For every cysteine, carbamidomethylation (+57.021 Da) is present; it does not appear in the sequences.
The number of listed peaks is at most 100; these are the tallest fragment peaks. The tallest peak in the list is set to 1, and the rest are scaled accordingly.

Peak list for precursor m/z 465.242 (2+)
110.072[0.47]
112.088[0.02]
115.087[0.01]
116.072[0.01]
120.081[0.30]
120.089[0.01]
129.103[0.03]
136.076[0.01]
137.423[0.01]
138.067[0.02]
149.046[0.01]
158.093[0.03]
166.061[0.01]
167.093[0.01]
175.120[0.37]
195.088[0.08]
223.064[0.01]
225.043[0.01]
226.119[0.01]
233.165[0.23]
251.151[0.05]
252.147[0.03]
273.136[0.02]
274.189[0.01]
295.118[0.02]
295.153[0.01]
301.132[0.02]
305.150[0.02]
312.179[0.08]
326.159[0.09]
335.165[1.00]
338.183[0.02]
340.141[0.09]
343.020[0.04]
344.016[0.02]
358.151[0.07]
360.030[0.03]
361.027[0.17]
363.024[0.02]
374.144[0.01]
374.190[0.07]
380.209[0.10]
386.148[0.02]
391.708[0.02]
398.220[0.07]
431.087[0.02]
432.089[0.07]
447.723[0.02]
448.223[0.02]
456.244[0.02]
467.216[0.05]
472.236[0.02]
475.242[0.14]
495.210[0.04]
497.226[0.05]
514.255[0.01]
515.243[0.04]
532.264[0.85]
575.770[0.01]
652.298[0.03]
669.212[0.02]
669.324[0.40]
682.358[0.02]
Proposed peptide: FLHGYHR (very strong)
Modified residues: none; Backbone bonds with an ion: 6 of 6
Assignments:
y1 +R	175.120
y2 +H	312.179
y3 +Y	475.242
y4 +G	532.264
y5 +H	669.324
y5^2	335.165
y6^2 +L	391.708
b3 +FLH	398.220
y1-NH3	158.093
y2-NH3	295.153
y4-H2O	514.255
y4-NH3	515.243
y5-NH3	652.298
b3-H2O	380.209
a2	233.165
int. HG-CO	167.093
int. HG	195.088
int. LH	251.151
int. YH-CO	273.136
int. YH	301.132
int. HGY	358.151
int. HGYH	495.210
immonium H	110.072
immonium R-NH3	112.088
immonium F	120.081
immonium Y	136.076

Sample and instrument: The analysed material came from Homo sapiens. Proteins were proteolysed with trypsin. Precursor fragmentation: HCD.